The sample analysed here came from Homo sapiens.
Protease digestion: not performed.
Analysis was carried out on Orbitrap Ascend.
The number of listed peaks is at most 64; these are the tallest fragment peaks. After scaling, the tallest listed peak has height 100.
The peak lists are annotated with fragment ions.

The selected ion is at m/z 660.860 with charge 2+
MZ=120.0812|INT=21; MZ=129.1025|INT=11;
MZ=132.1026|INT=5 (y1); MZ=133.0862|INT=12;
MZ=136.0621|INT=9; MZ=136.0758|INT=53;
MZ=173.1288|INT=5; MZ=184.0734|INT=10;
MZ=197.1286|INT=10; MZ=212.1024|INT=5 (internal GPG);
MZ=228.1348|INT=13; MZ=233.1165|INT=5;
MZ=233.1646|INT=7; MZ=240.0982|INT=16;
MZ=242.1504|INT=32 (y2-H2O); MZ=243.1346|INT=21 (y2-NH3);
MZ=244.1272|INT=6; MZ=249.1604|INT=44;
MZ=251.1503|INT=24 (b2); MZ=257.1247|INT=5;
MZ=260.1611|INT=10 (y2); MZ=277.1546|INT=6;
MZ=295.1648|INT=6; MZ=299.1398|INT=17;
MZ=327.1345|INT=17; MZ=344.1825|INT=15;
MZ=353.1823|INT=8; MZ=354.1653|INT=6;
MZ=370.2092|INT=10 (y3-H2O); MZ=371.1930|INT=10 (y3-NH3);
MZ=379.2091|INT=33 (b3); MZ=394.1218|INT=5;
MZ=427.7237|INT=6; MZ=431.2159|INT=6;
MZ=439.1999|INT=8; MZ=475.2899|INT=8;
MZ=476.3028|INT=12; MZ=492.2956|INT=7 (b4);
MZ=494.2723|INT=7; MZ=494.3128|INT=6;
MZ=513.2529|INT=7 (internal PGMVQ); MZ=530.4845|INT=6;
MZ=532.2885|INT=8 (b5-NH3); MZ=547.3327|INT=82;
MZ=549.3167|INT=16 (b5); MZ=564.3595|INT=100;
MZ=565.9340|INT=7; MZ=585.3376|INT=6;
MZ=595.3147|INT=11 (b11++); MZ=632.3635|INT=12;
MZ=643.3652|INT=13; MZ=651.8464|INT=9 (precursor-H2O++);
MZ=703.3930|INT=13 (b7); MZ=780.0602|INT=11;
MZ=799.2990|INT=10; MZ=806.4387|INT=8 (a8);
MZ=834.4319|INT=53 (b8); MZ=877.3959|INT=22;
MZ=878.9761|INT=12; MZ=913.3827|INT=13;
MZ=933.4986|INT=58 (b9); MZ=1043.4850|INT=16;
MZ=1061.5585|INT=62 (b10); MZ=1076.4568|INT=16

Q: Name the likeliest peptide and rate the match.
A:
1) IHQIGPGMVQQI (99%)

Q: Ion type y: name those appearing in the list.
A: y1 and y2.